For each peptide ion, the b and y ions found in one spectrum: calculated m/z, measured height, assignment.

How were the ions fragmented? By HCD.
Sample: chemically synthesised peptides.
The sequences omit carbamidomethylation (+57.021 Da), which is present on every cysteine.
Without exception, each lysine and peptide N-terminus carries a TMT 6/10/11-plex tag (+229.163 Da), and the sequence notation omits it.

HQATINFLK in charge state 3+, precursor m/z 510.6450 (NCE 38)
184.12; 2.0 = b1^2+ / 248.15; 58.0 = b2^2+ / 283.67; 50.0 = b3^2+ / 334.19; 36.0 = b4^2+ / 367.23; 45.0 = b1 /
376.28; 100.0 = y1 / 390.73; 4.0 = b5^2+ / 447.75; 10.0 = b6^2+ / 489.36; 60.0 = y2 / 495.29; 22.0 = b2 /
521.29; 3.0 = b7^2+ / 566.32; 21.0 = b3 / 636.43; 21.0 = y3 / 667.37; 23.0 = b4 / 750.47; 22.0 = y4 /
780.46; 4.0 = b5 / 863.56; 3.0 = y5 / 894.50; 7.0 = b6

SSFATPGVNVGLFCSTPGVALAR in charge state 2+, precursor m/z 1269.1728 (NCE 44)
175.12; 39.0 = y1 / 246.16; 7.0 = y2 / 317.20; 48.0 = b1 / 359.24; 5.0 = y3 / 404.23; 74.0 = b2 /
430.28; 6.0 = y4 / 529.35; 4.0 = y5 / 551.30; 100.0 = b3 / 586.37; 3.0 = y6 / 622.34; 80.0 = b4 /
683.42; 34.0 = y7 / 723.39; 42.0 = b5 / 724.39; 8.0 = y14^2+ / 784.47; 8.0 = y8 / 859.46; 2.0 = y17^2+ /
871.50; 7.0 = y9 / 877.46; 16.0 = b7 / 976.53; 8.0 = b8 / 1031.53; 9.0 = y10 / 1090.57; 7.0 = b9 /
1178.60; 6.0 = y11 / 1246.66; 3.0 = b11 / 1291.68; 3.0 = y12 / 1348.70; 13.0 = y13 / 1447.77; 6.0 = y14 /
1561.82; 6.0 = y15 / 1814.96; 9.0 = y18

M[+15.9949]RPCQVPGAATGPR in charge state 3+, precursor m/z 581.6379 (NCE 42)
175.12; 12.0 = y1 / 272.17; 4.0 = y2 / 315.68; 2.0 = b3^2+ / 329.19; 7.0 = y3 / 363.70; 25.0 = y8^2+ /
395.70; 2.0 = b4^2+ / 430.24; 8.0 = y4 / 459.73; 4.0 = b5^2+ / 477.26; 16.0 = y10^2+ / 501.28; 7.0 = y5 /
509.26; 2.0 = b6^2+ / 586.30; 4.0 = b8^2+ / 621.82; 4.0 = b9^2+ / 629.34; 24.0 = y7 / 657.34; 1.0 = b10^2+ /
683.85; 18.0 = y13^2+ / 726.39; 100.0 = y8 / 825.46; 9.0 = y9 / 953.52; 8.0 = y10 / 1210.60; 8.0 = y12

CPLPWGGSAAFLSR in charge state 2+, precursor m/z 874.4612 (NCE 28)
175.12; 9.0 = y1 / 262.15; 2.0 = y2 / 375.24; 2.0 = y3 / 390.20; 100.0 = b1 / 487.25; 6.0 = b2 /
522.30; 2.0 = y4 / 574.80; 14.0 = y11^2+ / 593.34; 2.0 = y5 / 600.34; 46.0 = b3 / 664.38; 2.0 = y6 /
679.86; 4.0 = y13^2+ / 751.41; 1.0 = y7 / 808.43; 3.0 = y8 / 865.45; 32.0 = y9 / 883.47; 6.0 = b5 /
940.49; 2.0 = b6 / 1051.53; 3.0 = y10 / 1148.58; 30.0 = y11 / 1155.58; 2.0 = b9 / 1226.62; 3.0 = b10 /
1261.67; 1.0 = y12 / 1358.72; 36.0 = y13 / 1373.69; 1.0 = b11

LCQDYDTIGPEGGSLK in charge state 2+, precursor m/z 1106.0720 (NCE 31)
343.25; 18.0 = b1 / 376.28; 43.0 = y1 / 489.36; 10.0 = y2 / 503.28; 11.0 = b2 / 576.39; 8.0 = y3 /
631.34; 9.0 = b3 / 633.41; 8.0 = y4 / 690.43; 35.0 = y5 / 746.37; 55.0 = b4 / 819.48; 2.0 = y6 /
909.43; 13.0 = b5 / 916.53; 29.0 = y7 / 973.55; 100.0 = y8 / 1024.46; 71.0 = b6 / 1086.64; 16.0 = y9 /
1125.51; 30.0 = b7 / 1187.68; 58.0 = y10 / 1238.59; 49.0 = b8 / 1295.61; 23.0 = b9 / 1302.71; 12.0 = y11 /
1465.77; 26.0 = y12 / 1521.71; 13.0 = b11 / 1578.73; 2.0 = b12 / 1580.80; 8.0 = y13 / 1635.75; 2.0 = b13 /
1708.86; 3.0 = y14 / 1722.78; 5.0 = b14 / 1835.87; 6.0 = b15 / 1868.89; 8.0 = y15

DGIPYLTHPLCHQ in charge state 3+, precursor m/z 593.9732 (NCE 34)
147.08; 65.0 = y1 / 284.14; 28.0 = y2 / 327.66; 4.0 = y5^2+ / 345.20; 55.0 = b1 / 396.18; 10.0 = y6^2+ /
402.22; 13.0 = b2 / 444.17; 17.0 = y3 / 515.30; 100.0 = b3 / 557.25; 6.0 = y4 / 563.81; 19.0 = b8^2+ /
612.36; 9.0 = b4 / 654.30; 61.0 = y5 / 668.88; 7.0 = b10^2+ / 748.89; 15.0 = b11^2+ / 775.42; 50.0 = b5 /
791.36; 7.0 = y6 / 888.50; 18.0 = b6 / 892.41; 10.0 = y7 / 989.55; 24.0 = b7 / 1126.61; 5.0 = b8

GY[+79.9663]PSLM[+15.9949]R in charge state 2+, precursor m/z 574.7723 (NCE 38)
175.12; 100.0 = y1 / 287.19; 15.0 = b1 / 322.15; 7.0 = y2 / 435.24; 3.0 = y3 / 522.27; 4.0 = y4 /
530.22; 49.0 = b2 / 619.32; 5.0 = y5 / 627.27; 2.0 = b3 / 714.31; 29.0 = b4 / 827.39; 25.0 = b5 /
974.43; 5.0 = b6

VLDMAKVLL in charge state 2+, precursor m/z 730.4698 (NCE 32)
329.24; 52.0 = b1 / 442.32; 20.0 = b2 / 557.35; 65.0 = b3 / 558.85; 44.0 = b6^2+ / 608.38; 96.0 = b7^2+ /
664.92; 100.0 = b8^2+ / 688.39; 12.0 = b4 / 701.51; 11.0 = y4 / 759.43; 11.0 = b5 / 772.55; 10.0 = y5 /
903.59; 42.0 = y6 / 1018.62; 20.0 = y7 / 1131.70; 29.0 = y8

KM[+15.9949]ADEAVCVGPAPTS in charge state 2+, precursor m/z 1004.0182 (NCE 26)
207.10; 3.0 = y2 / 304.15; 100.0 = y3 / 375.19; 4.0 = y4 / 472.24; 24.0 = y5 / 529.26; 44.0 = y6 /
587.43; 3.0 = b1 / 610.34; 9.0 = b7^2+ / 628.33; 10.0 = y7 / 690.36; 34.0 = b8^2+ / 739.89; 45.0 = b9^2+ /
768.40; 52.0 = b10^2+ / 788.36; 9.0 = y8 / 816.93; 8.0 = b11^2+ / 852.45; 93.0 = b12^2+ / 920.53; 7.0 = b4 /
951.50; 15.0 = b14^2+ / 1049.57; 2.0 = b5 / 1120.61; 5.0 = b6 / 1219.68; 14.0 = b7 / 1379.71; 7.0 = b8 /
1478.77; 15.0 = b9 / 1535.80; 8.0 = b10 / 1703.89; 5.0 = b12

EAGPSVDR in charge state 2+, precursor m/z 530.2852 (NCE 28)
175.12; 100.0 = y1 / 290.15; 3.0 = y2 / 359.21; 24.0 = b1 / 389.21; 1.0 = y3 / 430.25; 13.0 = b2 /
476.25; 3.0 = y4 / 487.27; 18.0 = b3 / 573.30; 5.0 = y5 / 584.32; 1.0 = b4 / 630.32; 10.0 = y6 /
671.36; 22.0 = b5 / 701.36; 28.0 = y7 / 770.42; 16.0 = b6 / 885.45; 82.0 = b7

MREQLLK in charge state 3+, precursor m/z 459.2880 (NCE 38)
245.18; 3.0 = y2^2+ / 259.16; 12.0 = b2^2+ / 323.68; 7.0 = b3^2+ / 361.21; 8.0 = b1 / 376.28; 100.0 = y1 /
387.71; 10.0 = b4^2+ / 444.25; 8.0 = b5^2+ / 489.36; 80.0 = y2 / 500.79; 6.0 = b6^2+ / 602.44; 17.0 = y3 /
646.35; 15.0 = b3 / 730.50; 4.0 = y4 / 774.41; 4.0 = b4

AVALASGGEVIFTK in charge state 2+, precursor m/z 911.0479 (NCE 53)
301.21; 100.0 = b1 / 376.28; 11.0 = y1 / 400.28; 69.0 = b2 / 471.31; 62.0 = b3 / 477.32; 7.0 = y2 /
584.40; 21.0 = b4 / 624.39; 4.0 = y3 / 655.43; 9.0 = b5 / 742.47; 2.0 = b6 / 799.49; 1.0 = b7 /
856.51; 3.0 = b8 / 985.55; 2.0 = b9

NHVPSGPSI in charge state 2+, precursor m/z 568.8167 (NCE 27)
219.13; 2.0 = y2 / 316.19; 17.0 = y3 / 339.20; 2.0 = b4^2+ / 373.21; 11.0 = y4 / 382.72; 4.0 = b5^2+ /
411.23; 9.0 = b6^2+ / 459.75; 4.0 = b7^2+ / 460.24; 3.0 = y5 / 481.27; 21.0 = b2 / 503.27; 29.0 = b8^2+ /
557.29; 78.0 = y6 / 580.34; 100.0 = b3 / 656.36; 5.0 = y7 / 677.39; 3.0 = b4 / 764.43; 11.0 = b5 /
821.45; 15.0 = b6

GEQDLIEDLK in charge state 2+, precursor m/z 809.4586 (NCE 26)
287.19; 3.0 = b1 / 376.28; 21.0 = y1 / 416.23; 16.0 = b2 / 489.36; 100.0 = y2 / 544.29; 8.0 = b3 /
604.39; 18.0 = y3 / 659.32; 59.0 = b4 / 733.43; 22.0 = y4 / 772.40; 17.0 = b5 / 846.51; 13.0 = y5 /
885.49; 19.0 = b6 / 959.60; 44.0 = y6 / 1014.53; 16.0 = b7 / 1074.62; 8.0 = y7 / 1129.56; 85.0 = b8 /
1202.68; 7.0 = y8 / 1242.64; 11.0 = b9 / 1331.73; 2.0 = y9